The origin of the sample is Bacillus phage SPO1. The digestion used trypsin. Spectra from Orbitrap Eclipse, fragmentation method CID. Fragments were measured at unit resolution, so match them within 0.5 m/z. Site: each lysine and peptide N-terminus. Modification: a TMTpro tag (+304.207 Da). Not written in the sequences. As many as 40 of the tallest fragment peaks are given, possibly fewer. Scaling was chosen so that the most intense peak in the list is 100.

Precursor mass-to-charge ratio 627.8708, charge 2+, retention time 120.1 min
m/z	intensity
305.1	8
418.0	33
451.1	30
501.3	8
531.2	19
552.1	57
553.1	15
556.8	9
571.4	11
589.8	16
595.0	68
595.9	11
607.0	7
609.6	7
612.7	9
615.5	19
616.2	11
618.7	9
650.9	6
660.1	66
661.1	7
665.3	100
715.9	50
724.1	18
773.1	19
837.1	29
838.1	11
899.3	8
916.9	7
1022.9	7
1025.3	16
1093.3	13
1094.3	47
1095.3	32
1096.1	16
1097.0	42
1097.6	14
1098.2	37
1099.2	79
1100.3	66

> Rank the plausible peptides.
LIEIGSYR
How sure: 95%
Alternative assignments: none in contention

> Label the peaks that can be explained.
595.0: y5, 724.1: y6, 837.1: y7, 418.0: b1, 531.2: b2, 660.1: b3, 899.3: b6-H2O, 618.7: p-H2O^2, 595.9: y5 isotope, 661.1: b3 isotope, 838.1: y7 isotope

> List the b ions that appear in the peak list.
b1, b2 and b3.

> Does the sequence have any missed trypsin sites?
The peptide contains none.